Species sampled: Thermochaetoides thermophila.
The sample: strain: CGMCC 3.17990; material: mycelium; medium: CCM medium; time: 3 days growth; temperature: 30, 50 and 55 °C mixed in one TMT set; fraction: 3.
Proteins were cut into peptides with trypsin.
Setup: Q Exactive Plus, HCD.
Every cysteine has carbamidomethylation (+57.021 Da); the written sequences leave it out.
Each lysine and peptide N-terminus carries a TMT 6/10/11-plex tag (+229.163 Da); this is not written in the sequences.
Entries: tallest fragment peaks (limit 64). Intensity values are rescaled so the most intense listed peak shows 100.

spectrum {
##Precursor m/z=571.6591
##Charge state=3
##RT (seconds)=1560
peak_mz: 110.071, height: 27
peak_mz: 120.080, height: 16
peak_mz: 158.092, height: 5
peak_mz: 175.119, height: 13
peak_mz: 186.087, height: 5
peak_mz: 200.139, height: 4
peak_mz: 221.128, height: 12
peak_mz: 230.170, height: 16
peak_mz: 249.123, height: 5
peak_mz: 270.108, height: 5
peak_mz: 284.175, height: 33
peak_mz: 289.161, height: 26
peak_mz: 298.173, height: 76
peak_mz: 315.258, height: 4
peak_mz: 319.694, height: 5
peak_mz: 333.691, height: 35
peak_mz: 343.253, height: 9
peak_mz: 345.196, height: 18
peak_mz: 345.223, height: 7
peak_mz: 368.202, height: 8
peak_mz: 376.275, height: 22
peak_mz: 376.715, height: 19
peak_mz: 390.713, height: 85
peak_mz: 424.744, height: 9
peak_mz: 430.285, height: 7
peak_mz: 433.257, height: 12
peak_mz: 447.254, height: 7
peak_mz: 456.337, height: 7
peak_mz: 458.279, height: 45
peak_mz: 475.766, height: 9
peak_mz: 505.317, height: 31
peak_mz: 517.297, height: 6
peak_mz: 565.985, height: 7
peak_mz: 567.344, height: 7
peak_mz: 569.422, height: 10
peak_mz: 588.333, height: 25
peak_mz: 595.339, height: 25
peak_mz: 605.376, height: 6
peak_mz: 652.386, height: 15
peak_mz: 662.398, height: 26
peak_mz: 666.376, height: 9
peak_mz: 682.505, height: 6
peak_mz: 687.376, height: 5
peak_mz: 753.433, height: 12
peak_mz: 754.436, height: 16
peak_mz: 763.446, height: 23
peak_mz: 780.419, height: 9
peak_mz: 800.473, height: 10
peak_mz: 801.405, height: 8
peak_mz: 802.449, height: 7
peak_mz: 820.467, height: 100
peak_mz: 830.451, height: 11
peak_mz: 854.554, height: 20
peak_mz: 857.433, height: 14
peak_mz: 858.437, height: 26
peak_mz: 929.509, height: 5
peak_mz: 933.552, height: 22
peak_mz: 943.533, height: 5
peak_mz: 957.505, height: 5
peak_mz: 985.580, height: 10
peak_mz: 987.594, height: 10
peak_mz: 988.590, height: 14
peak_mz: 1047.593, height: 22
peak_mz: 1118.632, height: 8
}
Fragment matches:
m/z 110.071: H immonium
m/z 120.080: F immonium
m/z 158.092: y1-17
m/z 175.119: y1
m/z 186.087: int(AN)
m/z 230.170: cleaved tag
m/z 298.173: b3^2
m/z 333.691: b4^2
m/z 345.196: b1
m/z 345.223: y3
m/z 390.713: b5^2
m/z 430.285: a2
m/z 447.254: b6^2
m/z 458.279: b2
m/z 475.766: b7^2
m/z 565.985: p-17^3
m/z 567.344: a3
m/z 595.339: b3
m/z 605.376: y5
m/z 662.398: y6
m/z 666.376: b4
m/z 763.446: y7
m/z 780.419: b5
m/z 802.449: y8-18
m/z 820.467: y8
m/z 933.552: y9
m/z 1047.593: y10
m/z 1118.632: y11
Sequence: DLHANIGTGFLGLR - secure, 99%
Molecular formula: C74[13C]4H126N21[15N]O21 | Calculated mass: 1711.9572 Da | Precursor error: -1.0 ppm | Share of listed intensity explained: 59% | Cleavages seen: 11 of 13 | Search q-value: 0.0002 | Protein match: Apurinic-apyrimidinic endonuclease 1 (CTHT_0067280, G0SGR4) | Species: Chaetomium thermophilum | Order taken from the database: F10-L11, G12-L13
Apparently also in the isolation window: TWAPDGVTFEK, 3+, precursor 570.31. Ions: y1 376.275, y2 505.317, b2 517.297, b3 588.333, y3 652.386, y4 753.433, b6 857.433